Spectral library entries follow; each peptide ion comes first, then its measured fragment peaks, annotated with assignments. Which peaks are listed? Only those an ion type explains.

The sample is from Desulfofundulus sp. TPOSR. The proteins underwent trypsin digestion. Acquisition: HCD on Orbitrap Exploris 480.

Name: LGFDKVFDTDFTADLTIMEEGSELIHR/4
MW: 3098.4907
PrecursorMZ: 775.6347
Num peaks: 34
104.053 9 M immonium
120.082 100 F immonium
171.115 10 b2
175.121 16 y1
244.130 9 internal DK
288.120 13 internal TAD
312.182 11 y2
401.207 11 internal TADL
425.262 20 y3
470.746 9 y8++
538.354 16 y4
560.766 9 b10-H2O++
600.792 13 y10++
601.294 15 y10++ isotope
660.380 15 b6
707.866 10 y12++
764.397 18 y13++
778.367 9 b14-NH3++
786.874 15 b14++
811.450 34 y7
821.918 13 y14++
822.423 15 y14++ isotope
843.423 14 b15++
857.435 28 y15++
907.964 28 y16++
922.477 13 b8
940.495 30 y8
972.977 39 y17-NH3++
1007.507 16 b18-NH3++
1069.530 44 y9
1138.550 33 b10
1200.577 60 y10
1313.666 17 y11
1414.704 12 y12
Probability: 99%

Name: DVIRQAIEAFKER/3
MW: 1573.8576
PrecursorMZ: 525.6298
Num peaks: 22
102.056 15 E immonium
120.082 48 F immonium
175.120 21 y1
187.109 60 a2
215.105 14 b2
304.163 14 y2
325.688 13 y5++
342.198 19 b6++
381.204 14 y6-H2O++
432.260 33 y3
519.626 13 p-H2O+++
579.331 54 y4
612.352 19 b5
624.354 13 y10++
650.366 71 y5
672.378 18 y11-NH3++
680.891 42 y11++
683.385 100 b6
761.396 20 y6-H2O
779.408 84 y6
796.469 32 b7
925.516 30 b8
Probability: 99%

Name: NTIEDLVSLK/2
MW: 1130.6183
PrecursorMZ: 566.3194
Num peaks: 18
129.103 32 y1-H2O
187.145 9 internal TI-CO
188.104 44 a2
197.129 12 internal TI-H2O
198.089 22 b2-H2O
215.140 8 internal TI
216.100 39 b2
311.175 10 b3-H2O
312.158 9 b3-NH3
347.230 27 y3
358.165 17 internal IED
446.300 11 y4
557.315 18 p-H2O++
559.382 14 y5
674.413 32 y6
785.443 14 y7-H2O
803.456 100 y7
916.546 62 y8
Probability: 99%

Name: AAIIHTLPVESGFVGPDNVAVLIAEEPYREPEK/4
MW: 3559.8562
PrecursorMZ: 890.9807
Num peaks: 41
102.056 6 E immonium
120.082 73 F immonium
129.103 5 y1-H2O
136.077 5 Y immonium
197.130 6 internal PV
256.170 6 b3
326.172 10 internal PVE
373.211 10 y3
409.253 10 b8++
523.313 9 b10++
557.824 8 b11-H2O++
586.331 15 b12-H2O++
595.339 7 b12++
607.353 6 b6
659.855 6 b13-H2O++
702.433 17 b7-H2O
709.382 8 y19+++
720.450 31 b7
786.923 7 y13++
822.454 22 y14++
916.561 12 b9
918.473 9 y7
928.998 5 y16++
1035.042 31 y18++
1035.544 52 y18++ isotope
1045.612 12 b10
1047.531 6 y8
1055.051 6 y19-NH3++
1063.557 100 y19++
1113.081 26 y20++
1113.574 40 y20++ isotope
1171.654 8 b12-H2O
1176.564 8 y9
1186.624 8 y21++
1189.668 32 b12
1247.600 20 y10
1336.733 16 b13
1360.678 16 y11
1473.763 9 y12
1643.878 8 y14
1644.863 10 y30-NH3++
Probability: 99%